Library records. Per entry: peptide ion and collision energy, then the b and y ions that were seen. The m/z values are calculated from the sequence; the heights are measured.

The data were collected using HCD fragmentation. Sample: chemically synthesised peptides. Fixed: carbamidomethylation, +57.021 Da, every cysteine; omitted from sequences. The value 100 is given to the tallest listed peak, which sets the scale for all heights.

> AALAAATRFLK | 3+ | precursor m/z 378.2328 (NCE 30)
143.081 = 76 b_2
147.113 = 45 y_1
256.166 = 40 b_3
260.197 = 8 y_2
282.187 = 2 y_4++
327.203 = 7 b_4
368.229 = 17 y_6++
403.748 = 65 y_7++
407.265 = 4 y_3
439.266 = 96 y_8++
495.808 = 29 y_9++
531.327 = 12 y_10++
563.366 = 5 y_4
664.414 = 36 y_5
735.451 = 69 y_6
806.488 = 100 y_7
877.525 = 67 y_8

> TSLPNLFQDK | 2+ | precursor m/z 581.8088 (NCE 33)
147.113 = 3 y_1
189.087 = 20 b_2
262.140 = 5 y_2
302.171 = 1 b_3
390.198 = 7 y_3
431.227 = 50 y_7++
487.769 = 8 y_8++
537.267 = 16 y_4
650.351 = 10 y_5
764.394 = 15 y_6
861.446 = 100 y_7
974.531 = 8 y_8
1061.563 = 2 y_9

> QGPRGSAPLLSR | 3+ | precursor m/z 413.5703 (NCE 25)
175.119 = 10 y_1
186.087 = 2 b_2
188.121 = 2 y_3++
262.151 = 17 y_2
283.140 = 4 b_3
293.190 = 100 y_5++
327.670 = 4 b_7++
328.708 = 1 y_6++
375.235 = 74 y_3
376.196 = 11 b_8++
432.738 = 1 b_9++
488.319 = 50 y_4
527.312 = 20 y_10++
555.823 = 21 y_11++
583.295 = 3 b_6
585.372 = 61 y_5
654.332 = 39 b_7
656.409 = 2 y_6
800.462 = 1 y_8
864.469 = 2 b_9

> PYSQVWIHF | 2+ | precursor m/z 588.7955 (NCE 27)
166.086 = 15 y_1
261.123 = 45 b_2
303.145 = 64 y_2
348.155 = 14 b_3
416.229 = 14 y_3
476.214 = 12 b_4
506.256 = 29 b_8++
540.269 = 3 y_8++
575.282 = 17 b_5
602.309 = 25 y_4
701.377 = 14 y_5
761.362 = 18 b_6
829.436 = 10 y_6
874.446 = 21 b_7
916.468 = 100 y_7
1079.531 = 40 y_8

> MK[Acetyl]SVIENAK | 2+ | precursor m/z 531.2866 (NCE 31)
147.113 = 4 y_1
218.150 = 5 y_2
302.153 = 32 b_2
332.193 = 13 y_3
389.185 = 9 b_3
461.235 = 14 y_4
465.766 = 13 y_8++
488.254 = 2 b_4
574.320 = 21 y_5
601.338 = 1 b_5
673.388 = 15 y_6
760.420 = 100 y_7
930.525 = 16 y_8

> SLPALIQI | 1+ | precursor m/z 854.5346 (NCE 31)
260.160 = 31 y_2
298.176 = 13 b_3
369.213 = 77 b_4
373.245 = 19 y_3
482.297 = 100 b_5
595.381 = 20 b_6
654.419 = 69 y_6